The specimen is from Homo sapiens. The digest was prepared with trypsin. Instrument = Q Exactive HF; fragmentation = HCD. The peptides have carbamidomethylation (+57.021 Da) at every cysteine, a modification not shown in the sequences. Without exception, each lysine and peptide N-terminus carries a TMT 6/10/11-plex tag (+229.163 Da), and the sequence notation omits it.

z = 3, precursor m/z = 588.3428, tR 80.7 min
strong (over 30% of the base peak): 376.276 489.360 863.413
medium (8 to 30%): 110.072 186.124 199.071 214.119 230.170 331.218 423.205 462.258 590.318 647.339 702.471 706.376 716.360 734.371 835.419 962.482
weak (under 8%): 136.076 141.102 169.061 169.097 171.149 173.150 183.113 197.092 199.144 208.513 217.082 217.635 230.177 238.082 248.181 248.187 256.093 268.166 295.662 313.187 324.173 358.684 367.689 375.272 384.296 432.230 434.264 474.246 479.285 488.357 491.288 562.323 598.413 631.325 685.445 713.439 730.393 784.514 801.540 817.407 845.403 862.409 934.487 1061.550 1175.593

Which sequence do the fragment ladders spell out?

A precursor at m/z 588.3428 with charge 3+ means a neutral mass of 1762.007 Da.

Beginning at water plus a proton (19.018), read the y ions from the C-terminus:
y1 376.276: +357.258 = K(+229.16)
y2 489.360: +113.084 = L/I
y4 702.471: +213.111 = a gap consistent with G + R, or N + V
y5 801.540: +99.069 = V
From the final y ion to the full peptide (MH+): 961.47 = a stretch that the mass alone does not identify

We read the b series from the N-terminus, starting from a proton (1.007):
b1 331.218: +330.211 = T with the terminal +229.16
b2 462.258: +131.040 = M
b3 590.318: +128.060 = Q
b4 647.339: +57.021 = G
b5 734.371: +87.032 = S
b6 863.413: +129.042 = E
b7 962.482: +99.069 = V
b8 1061.550: +99.068 = V
b9 1175.593: +114.043 = N
The last b ion falls 569.41 short of MH+ minus water, which corresponds to a stretch that the mass alone does not identify

Given the precursor mass, the b ion at 1175.593 and the y ion at 489.360 break bonds that are 99.07 apart: V

Result: TMQGSEVVNVLK, 1762.006 Da (calculated). The steps do not tell L from I, so the letters chosen there are not shown by the ladders.

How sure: 99%
Annotation: [(863.413, "b6"), (489.360, "y2"), (376.276, "y1"), (230.170, "whole tag"), (962.482, "b7"), (835.419, "a6"), (734.371, "b5"), (647.339, "b4"), (702.471, "y4"), (590.318, "b3"), (462.258, "b2"), (716.360, "b5-H2O"), (186.124, "VN-CO internal"), (214.119, "VN internal"), (199.071, "SE-H2O internal"), (706.376, "a5"), (331.218, "b1"), (845.403, "b6-H2O"), (934.487, "a7"), (685.445, "y4-NH3"), (801.540, "y5"), (1061.550, "b8"), (1175.593, "b9"), (784.514, "y5-NH3"), (562.323, "a3"), (313.187, "VVN internal"), (171.149, "VV-CO internal"), (434.264, "a2"), (217.082, "SE internal"), (199.144, "VV internal")]